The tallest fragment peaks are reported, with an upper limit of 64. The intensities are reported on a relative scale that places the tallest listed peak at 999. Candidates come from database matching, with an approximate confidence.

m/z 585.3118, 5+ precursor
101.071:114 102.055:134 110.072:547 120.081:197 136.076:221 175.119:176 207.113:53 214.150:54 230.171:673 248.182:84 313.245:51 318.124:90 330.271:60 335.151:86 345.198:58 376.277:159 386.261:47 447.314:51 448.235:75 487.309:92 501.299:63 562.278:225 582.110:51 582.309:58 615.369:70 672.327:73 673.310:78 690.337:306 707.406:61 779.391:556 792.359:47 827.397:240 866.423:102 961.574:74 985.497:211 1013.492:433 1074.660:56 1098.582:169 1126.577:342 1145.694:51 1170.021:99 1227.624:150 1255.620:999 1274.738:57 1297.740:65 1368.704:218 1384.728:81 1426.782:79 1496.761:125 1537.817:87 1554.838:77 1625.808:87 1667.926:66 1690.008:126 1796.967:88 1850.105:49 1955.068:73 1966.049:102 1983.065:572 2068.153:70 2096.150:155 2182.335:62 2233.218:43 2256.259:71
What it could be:
1. (tmt)-DRYDSFIELQEK(tmt)LHQNIC(cam)R (99%)
PTMs: a TMT 6/10/11-plex tag on the N-terminus, a TMT 6/10/11-plex tag on K12 and carbamidomethylation on C18; Calculated monoisotopic mass: 2921.5224 Da; Precursor error: +0.1 ppm; Bond coverage: 17 of 18; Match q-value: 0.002; From protein: Phenylalanine--tRNA ligase beta subunit (FARSB, Q9NSD9); Protein positions: 134-152; Neutral mass: 2921.523 Da; Order taken from the database: Y3-D4
Matched peaks: y1 175.119; y2 335.151; y3 448.235; y4 562.278; y5 690.337; y6 827.397; y8 1297.740; y9 1426.782; y10 1554.838; y11 1667.926; y12 1796.967; b1 345.198; b2 501.299; b4 779.391; b5 866.423; b6 1013.492; b7 1126.577; b8 1255.620; b9 1368.704; b10 1496.761; b11 1625.808; b12 1983.065; b13 2096.150; b14 2233.218; y2-NH3 318.124; y5-NH3 673.310; y10-NH3 1537.817; b12-NH3 1966.049; a6 985.497; a7 1098.582; a8 1227.624; a12 1955.068; a13 2068.153; EK(tmt) internal 487.309; QEK(tmt) internal 615.369; imm. Q 101.071; imm. E 102.055; imm. H 110.072; imm. F 120.081; imm. Y 136.076; tag ion 230.171

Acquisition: Source organism: Homo sapiens. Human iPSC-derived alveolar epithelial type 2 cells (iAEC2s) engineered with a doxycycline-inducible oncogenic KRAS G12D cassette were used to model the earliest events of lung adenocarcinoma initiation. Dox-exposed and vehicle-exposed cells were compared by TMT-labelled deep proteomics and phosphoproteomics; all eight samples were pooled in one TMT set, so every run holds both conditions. Conditions of this sample: strain: iPSC line with NKX2-1 GFP and SFTPC tdTomato reporters; material: iPSC-derived alveolar epithelial type 2 cells; genotype: doxycycline-inducible KRAS G12D in AAVS1; extract: whole proteome; tmt mix: doxycycline vs vehicle. Protein digestion was performed with trypsin. Instrument: Q Exactive HF-X. Peaks come from MaxQuant's processed lists, in which most multiply charged fragments are given as 1+.